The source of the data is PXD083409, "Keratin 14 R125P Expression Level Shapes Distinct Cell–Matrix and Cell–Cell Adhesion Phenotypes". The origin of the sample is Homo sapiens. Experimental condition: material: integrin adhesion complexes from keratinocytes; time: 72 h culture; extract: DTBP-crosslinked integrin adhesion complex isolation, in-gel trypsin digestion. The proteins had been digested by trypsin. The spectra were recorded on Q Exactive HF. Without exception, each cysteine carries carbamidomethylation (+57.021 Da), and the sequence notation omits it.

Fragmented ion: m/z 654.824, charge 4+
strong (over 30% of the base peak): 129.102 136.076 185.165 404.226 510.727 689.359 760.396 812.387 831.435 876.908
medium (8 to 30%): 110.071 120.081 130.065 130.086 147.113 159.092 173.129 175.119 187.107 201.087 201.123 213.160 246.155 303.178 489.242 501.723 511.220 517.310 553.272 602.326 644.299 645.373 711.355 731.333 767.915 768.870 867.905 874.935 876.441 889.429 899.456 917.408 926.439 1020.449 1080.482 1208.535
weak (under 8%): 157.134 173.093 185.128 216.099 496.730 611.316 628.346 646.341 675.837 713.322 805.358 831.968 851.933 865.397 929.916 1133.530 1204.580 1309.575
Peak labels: 175.119 y1; 303.178 y3; 404.226 y4; 517.310 y5; 645.373 y6; 644.299 b6; 731.333 b7; 917.408 b8; 1080.482 b9; 1208.535 b10; 1309.575 b11; 865.397 b14^2; 929.916 b15^2; 628.346 y6-NH3; 760.396 y13-NH3^2; 713.322 b7-H2O; 136.076 imm Y; 159.092 imm W
Match: SRAEAESWYQTKYEELQITAGR
Match confidence: 99%
Close rivals: none close
Calculated mass: 2615.2616 Da
Protein: Keratin, type II cytoskeletal 6B (KRT6B, P04259)
Position in protein: 348-369
Neutral mass: 2615.267 Da